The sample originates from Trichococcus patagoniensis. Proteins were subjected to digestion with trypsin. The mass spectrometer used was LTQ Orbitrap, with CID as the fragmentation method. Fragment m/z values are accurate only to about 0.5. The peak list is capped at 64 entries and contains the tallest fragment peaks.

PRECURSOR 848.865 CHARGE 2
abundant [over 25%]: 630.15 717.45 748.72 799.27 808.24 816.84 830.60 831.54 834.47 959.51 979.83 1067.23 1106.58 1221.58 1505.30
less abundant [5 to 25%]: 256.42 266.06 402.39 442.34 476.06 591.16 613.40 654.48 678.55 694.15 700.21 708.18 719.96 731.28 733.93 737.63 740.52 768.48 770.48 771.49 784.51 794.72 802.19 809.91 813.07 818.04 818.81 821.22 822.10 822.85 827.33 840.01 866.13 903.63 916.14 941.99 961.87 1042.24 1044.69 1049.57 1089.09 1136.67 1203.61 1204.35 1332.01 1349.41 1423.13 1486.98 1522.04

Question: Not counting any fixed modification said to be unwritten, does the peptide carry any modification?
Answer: Yes. Modification entry: oxidation on M3 and oxidation on M6.

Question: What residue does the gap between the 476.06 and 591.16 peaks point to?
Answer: That is a gap of 115.10, so it matches aspartate (D) (residue mass 115.03).

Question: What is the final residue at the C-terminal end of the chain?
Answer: R (arginine).

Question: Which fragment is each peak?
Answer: 256.42 is y2-H2O, 402.39 is y3, 442.34 is y4-NH3, 476.06 is b4, 591.16 is b5, 613.40 is y6-NH3, 630.15 is y6, 717.45 is y7, 748.72 is y13++, 831.54 is y8, 840.01 is parent-H2O++, 866.13 is b7, 959.51 is y9, 1067.23 is b9, 1106.58 is y10, 1203.61 is y11-H2O, 1221.58 is y11, 1349.41 is y12

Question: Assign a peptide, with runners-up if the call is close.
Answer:
#1 AEM(+15.99)QDM(+15.99)QNSGNGQVR	high

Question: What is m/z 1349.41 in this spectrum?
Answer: The peak at m/z 1349.41 comes from y12, that is, the last 12 residues (QDMQNSGNGQVR), charge 1+.

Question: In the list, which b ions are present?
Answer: b4, b5, b7 and b9.